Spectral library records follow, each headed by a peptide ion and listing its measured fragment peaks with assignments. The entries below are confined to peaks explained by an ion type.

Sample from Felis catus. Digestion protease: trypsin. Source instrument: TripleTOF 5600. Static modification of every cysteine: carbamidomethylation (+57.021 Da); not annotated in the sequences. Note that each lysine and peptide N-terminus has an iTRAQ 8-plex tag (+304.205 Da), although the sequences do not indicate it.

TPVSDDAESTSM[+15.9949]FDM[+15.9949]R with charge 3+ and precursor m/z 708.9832
```text
	175.125   0.229 "y1"
	318.096   0.349 "internal SDD"
	322.160   0.269 "y2"
	389.139   0.129 "internal SDDA"
	399.193   0.168 "internal PVSD"
	406.267   1.000 "b1"
	485.304   0.161 "b2-H2O"
	503.320   0.122 "b2"
	574.386   0.222 "a3"
	584.260   0.215 "y4"
	602.381   0.511 "b3"
	731.290   0.142 "y5"
	754.334   0.411 "y6-CH4SO"
	818.327   0.279 "y6"
	919.382   0.168 "y7"
	919.476   0.433 "b6"
	942.416   0.317 "y8-CH4SO"
	990.512   0.296 "b7"
	1119.568   0.195 "b8"
```
Confidence: 0.99

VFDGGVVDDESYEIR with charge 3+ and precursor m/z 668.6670
```text
	136.074   0.326 "imm. Y"
	158.090   0.151 "y1-NH3"
	175.117   0.413 "y1"
	271.179   0.183 "y2-NH3"
	288.204   0.496 "y2"
	305.210   0.286 "tag ion"
	376.289   0.116 "a1"
	404.279   0.898 "b1"
	417.248   0.141 "y3"
	551.351   0.135 "b2"
	666.377   0.297 "b3"
	723.402   0.243 "b4"
	762.402   0.106 "b5-H2O"
	778.372   0.130 "y6-H2O"
	780.425   1.000 "b5"
	796.379   0.184 "y6"
	851.492   0.262 "a6"
	879.489   0.379 "b6"
	911.400   0.244 "y7"
	1008.433   0.125 "y8-H2O"
	1026.435   0.506 "y8"
	1125.494   0.223 "y9"
```
Confidence: 0.99